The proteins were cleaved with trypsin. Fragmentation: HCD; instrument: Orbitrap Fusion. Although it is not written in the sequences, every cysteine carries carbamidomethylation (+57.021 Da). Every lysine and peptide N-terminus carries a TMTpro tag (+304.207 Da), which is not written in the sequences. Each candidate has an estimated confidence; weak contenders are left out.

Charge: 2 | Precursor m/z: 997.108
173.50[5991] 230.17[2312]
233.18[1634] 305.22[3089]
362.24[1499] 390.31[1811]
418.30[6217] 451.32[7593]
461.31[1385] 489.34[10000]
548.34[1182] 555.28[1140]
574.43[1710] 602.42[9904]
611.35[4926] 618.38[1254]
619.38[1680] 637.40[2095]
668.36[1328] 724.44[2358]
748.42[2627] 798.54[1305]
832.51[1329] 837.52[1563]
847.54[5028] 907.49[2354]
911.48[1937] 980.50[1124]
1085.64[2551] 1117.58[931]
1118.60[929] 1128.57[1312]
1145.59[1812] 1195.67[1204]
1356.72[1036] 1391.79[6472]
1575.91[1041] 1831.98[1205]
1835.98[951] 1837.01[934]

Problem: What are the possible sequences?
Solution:
1. IAIPVTQELICK (prob. 0.99)

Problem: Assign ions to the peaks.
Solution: {"305.22": "whole tag", "390.31": "a1", "418.30": "b1", "451.32": "y1", "489.34": "b2", "555.28": "internal-PVTQE", "574.43": "a3", "602.42": "b3", "611.35": "y2", "668.36": "internal-PVTQEL", "724.44": "y3", "798.54": "b5", "837.52": "y4", "1195.67": "y7", "1391.79": "y9", "1575.91": "y11"}

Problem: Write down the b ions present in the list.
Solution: b1, b2, b3 and b5.

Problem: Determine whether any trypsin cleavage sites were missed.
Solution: The peptide contains none.